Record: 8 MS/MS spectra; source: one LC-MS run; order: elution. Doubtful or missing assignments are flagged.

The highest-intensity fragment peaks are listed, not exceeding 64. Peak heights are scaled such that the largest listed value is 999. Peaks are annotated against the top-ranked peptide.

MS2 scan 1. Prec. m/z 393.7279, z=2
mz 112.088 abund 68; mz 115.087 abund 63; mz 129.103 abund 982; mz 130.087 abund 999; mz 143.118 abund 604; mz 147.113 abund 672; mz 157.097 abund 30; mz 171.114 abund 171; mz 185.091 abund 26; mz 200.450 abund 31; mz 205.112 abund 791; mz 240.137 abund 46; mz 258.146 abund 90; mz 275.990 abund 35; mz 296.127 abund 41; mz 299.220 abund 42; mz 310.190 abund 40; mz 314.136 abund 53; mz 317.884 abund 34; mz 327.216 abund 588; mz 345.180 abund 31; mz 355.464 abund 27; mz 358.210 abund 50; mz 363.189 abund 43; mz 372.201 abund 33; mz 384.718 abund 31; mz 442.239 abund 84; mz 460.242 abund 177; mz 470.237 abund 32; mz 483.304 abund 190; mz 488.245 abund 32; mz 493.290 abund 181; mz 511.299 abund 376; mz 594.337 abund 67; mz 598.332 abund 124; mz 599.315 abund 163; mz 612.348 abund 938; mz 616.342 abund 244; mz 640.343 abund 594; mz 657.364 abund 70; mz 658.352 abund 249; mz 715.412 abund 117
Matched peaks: none made
First choice: unknown

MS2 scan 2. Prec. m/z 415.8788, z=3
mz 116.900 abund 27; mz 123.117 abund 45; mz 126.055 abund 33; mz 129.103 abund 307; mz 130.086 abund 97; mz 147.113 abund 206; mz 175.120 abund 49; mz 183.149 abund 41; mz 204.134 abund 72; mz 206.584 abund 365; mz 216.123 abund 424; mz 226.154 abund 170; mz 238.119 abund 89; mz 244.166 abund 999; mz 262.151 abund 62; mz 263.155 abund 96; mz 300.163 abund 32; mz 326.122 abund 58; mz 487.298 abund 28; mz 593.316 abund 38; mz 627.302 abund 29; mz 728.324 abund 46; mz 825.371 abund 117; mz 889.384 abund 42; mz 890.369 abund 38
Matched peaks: none made
First choice: no confident match

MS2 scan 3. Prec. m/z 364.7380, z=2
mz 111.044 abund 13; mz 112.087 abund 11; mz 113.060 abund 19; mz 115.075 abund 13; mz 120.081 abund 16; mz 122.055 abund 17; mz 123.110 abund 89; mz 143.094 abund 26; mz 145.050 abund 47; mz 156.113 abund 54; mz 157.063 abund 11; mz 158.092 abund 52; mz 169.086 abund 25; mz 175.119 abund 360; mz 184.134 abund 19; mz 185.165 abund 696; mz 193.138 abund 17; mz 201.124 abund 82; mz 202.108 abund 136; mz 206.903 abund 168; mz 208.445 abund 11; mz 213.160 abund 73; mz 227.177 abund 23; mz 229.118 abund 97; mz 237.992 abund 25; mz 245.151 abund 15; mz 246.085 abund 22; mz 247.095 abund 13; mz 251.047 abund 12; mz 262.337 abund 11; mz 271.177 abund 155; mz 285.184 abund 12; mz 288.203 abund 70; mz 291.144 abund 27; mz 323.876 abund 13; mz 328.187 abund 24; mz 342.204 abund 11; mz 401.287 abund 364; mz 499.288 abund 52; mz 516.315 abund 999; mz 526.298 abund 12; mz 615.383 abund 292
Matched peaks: none made
First choice: unknown

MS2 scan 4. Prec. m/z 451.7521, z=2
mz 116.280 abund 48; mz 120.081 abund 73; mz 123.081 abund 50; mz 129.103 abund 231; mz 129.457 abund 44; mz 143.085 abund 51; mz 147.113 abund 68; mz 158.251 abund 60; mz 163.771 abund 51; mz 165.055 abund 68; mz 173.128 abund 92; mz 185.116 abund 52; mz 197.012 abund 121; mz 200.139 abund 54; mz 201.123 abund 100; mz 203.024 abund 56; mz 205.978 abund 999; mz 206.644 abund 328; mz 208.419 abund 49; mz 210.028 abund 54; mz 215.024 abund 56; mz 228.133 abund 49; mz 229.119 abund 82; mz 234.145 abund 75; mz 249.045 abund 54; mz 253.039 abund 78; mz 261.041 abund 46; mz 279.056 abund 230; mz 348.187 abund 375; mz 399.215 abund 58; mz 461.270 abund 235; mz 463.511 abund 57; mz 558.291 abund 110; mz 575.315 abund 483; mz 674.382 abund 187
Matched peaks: {"147.113": "y1", "234.145": "y2", "348.187": "y3", "674.382": "y6", "229.119": "b2", "129.103": "y1-H2O", "201.123": "a2"}
First choice: VENIVNSK (tentative)

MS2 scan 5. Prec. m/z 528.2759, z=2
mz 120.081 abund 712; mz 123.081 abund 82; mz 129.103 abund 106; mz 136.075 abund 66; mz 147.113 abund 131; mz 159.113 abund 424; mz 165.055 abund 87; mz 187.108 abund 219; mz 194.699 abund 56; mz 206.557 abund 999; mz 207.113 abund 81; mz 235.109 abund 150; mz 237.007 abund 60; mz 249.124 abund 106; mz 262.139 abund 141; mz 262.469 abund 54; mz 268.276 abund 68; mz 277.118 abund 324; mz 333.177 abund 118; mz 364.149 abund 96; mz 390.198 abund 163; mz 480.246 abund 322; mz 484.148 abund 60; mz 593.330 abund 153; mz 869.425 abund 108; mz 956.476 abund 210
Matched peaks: none made
First choice: no reliable match

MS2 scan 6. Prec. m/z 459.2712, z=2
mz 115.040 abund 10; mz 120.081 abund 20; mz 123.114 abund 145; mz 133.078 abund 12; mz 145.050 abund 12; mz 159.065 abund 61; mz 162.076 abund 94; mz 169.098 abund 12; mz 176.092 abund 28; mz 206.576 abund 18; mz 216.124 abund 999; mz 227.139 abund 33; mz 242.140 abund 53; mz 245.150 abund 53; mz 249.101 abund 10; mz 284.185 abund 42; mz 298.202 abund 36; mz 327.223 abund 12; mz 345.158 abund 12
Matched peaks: none made
First choice: none found

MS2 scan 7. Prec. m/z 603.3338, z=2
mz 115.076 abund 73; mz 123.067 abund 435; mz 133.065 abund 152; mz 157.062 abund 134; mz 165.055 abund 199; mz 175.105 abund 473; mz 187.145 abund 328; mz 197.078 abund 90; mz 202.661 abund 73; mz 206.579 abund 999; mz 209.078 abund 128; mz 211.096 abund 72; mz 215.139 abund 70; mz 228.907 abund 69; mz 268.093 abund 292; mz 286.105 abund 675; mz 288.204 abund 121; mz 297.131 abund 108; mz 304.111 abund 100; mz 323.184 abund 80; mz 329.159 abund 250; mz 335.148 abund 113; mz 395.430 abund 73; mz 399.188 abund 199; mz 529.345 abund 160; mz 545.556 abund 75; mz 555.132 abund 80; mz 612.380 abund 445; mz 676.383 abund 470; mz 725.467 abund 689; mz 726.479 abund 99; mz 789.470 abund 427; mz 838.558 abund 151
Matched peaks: none made
First choice: no confident match

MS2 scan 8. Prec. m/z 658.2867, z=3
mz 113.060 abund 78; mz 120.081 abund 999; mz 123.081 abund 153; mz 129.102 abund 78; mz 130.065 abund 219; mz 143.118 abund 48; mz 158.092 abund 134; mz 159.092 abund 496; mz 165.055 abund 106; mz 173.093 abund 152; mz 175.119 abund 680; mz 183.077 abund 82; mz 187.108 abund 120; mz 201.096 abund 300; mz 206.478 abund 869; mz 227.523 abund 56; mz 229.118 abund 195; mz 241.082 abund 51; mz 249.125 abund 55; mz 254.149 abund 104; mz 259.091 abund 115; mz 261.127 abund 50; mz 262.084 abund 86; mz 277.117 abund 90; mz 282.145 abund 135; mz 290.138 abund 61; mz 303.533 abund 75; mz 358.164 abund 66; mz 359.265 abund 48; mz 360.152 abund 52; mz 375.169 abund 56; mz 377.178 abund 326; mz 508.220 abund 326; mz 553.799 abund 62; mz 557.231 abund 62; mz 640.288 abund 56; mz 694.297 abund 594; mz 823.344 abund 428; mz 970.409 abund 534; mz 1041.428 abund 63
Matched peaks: {"175.119": "y1", "377.178": "y3", "508.220": "y4", "694.297": "y5", "823.344": "y6", "970.409": "y7", "158.092": "y1-NH3", "360.152": "y3-NH3", "183.077": "b2-H2O", "282.145": "b3-H2O", "173.093": "a2", "229.118": "internal-VE", "241.082": "internal-EE-H2O", "249.125": "internal-FE-CO", "259.091": "internal-EE", "261.127": "internal-LM[Oxidation]", "262.084": "internal-M[Oxidation]N", "277.117": "internal-FE", "358.164": "internal-VEE", "375.169": "internal-LM[Oxidation]N", "120.081": "imm(F)", "159.092": "imm(W)"}
First choice: EAVEELM[Oxidation]NAFEWMSDR (fairly confident)
Chemical formula: C84H125N21O30S2; Monoisotopic mass: 1971.8343 Da; Precursor error: +2.0 ppm; Source protein: DNA-directed RNA polymerase subunit Rpo4 (rpo4, Q8U216); Residues: 61-76

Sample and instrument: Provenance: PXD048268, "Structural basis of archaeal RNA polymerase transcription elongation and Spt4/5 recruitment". The sample comes from Pyrococcus furiosus. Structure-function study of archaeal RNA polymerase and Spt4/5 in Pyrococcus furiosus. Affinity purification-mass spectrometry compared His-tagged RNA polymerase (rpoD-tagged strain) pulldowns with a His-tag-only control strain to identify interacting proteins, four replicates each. His-tag pulldown on MagneHis beads from lysed cells, acetone precipitation, SDS-PAGE with 23 gel slices, in-gel trypsin digestion, C18 nanoLC, Q Exactive HF DDA Top30; Mascot-merged results per lane. Digestion was done with trypsin. The data come from Q Exactive HF.